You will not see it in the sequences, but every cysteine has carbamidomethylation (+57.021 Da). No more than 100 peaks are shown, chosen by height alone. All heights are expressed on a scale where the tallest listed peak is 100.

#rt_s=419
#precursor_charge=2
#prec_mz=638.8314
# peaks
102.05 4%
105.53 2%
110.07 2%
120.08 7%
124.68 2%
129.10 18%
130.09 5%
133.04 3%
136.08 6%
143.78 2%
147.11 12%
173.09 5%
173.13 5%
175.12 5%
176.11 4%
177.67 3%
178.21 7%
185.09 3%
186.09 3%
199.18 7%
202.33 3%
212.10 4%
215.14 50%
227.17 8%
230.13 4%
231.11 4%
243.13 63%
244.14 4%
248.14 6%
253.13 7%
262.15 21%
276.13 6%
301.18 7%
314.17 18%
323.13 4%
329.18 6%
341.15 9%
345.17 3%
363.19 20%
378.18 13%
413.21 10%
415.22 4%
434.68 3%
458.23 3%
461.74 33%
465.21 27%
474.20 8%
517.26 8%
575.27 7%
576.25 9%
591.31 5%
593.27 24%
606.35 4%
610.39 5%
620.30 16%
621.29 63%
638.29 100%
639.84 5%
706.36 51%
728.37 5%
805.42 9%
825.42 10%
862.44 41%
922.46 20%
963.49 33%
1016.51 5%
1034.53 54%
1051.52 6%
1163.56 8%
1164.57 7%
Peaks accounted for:
| m/z | ion |
|---|---|
| 243.13 | b2 |
| 1034.53 | y10 |
| 706.36 | y6 |
| 215.14 | a2 |
| 862.44 | y8 |
| 963.49 | y9 |
| 465.21 | y4 |
| 593.27 | y5 |
| 314.17 | b3 |
| 129.10 | y1-H2O |
| 378.18 | y3 |
| 147.11 | y1 |
| 805.42 | y7 |
| 576.25 | y5-NH3 |
| 329.18 | internal-IQS |
| 173.09 | internal-AT |
| 1016.51 | y10-H2O |
| 130.09 | y1-NH3 |
| 415.22 | b4 |
| 102.05 | Imm-E |
| 244.14 | b2 isotope |
| 133.04 | Imm-C(cam) |
Call: IEATGVIQSCAK [secure, 99%]
Precursor mass error: -0.8 ppm

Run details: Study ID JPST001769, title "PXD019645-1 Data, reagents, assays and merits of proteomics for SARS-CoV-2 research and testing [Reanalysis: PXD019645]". The proteins were cleaved with trypsin. Acquisition instrument: Orbitrap Fusion Lumos.